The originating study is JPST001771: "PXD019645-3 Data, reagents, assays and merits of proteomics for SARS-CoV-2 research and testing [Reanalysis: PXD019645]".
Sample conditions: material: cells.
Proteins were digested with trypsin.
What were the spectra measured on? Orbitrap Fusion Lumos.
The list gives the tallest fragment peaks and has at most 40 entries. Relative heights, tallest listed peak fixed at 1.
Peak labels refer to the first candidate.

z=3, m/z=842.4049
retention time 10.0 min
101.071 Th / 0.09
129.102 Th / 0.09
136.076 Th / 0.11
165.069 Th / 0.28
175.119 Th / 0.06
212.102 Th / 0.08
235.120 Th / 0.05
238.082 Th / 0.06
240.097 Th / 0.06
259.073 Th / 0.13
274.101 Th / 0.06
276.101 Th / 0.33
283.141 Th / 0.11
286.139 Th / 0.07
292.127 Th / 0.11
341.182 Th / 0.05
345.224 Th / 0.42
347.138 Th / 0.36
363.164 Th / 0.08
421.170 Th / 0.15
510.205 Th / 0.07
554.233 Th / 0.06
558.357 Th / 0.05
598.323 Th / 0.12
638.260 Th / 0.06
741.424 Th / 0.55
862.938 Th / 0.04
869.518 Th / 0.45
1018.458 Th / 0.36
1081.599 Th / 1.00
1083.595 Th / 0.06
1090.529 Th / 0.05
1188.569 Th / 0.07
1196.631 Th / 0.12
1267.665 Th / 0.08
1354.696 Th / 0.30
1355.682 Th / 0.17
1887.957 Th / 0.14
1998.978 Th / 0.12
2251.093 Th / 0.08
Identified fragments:
175.12	y1
345.22	y3
741.42	y7
869.52	y8
1081.60	y10
1196.63	y11
1267.67	y12
1354.70	y13
862.94	y16++
1887.96	y17
276.10	b2
347.14	b3
510.21	b4
638.26	b5
1998.98	y18-NH3
212.10	b2-CH4SO
259.07	b2-NH3
283.14	b3-CH4SO
274.10	int SAD
286.14	int DGI
292.13	int YQ
341.18	int PDK
363.16	int QAY
421.17	int QYE
101.07	Q immonium
136.08	Y immonium
Best match: M(ox)QAYQYEQISADPDKPLADGIR [0.99]
Molecular formula: C109H169N29O38S
Monoisotopic mass: 2524.1904 Da
Intensity explained: 77%
Precursor neutral mass: 2524.193 Da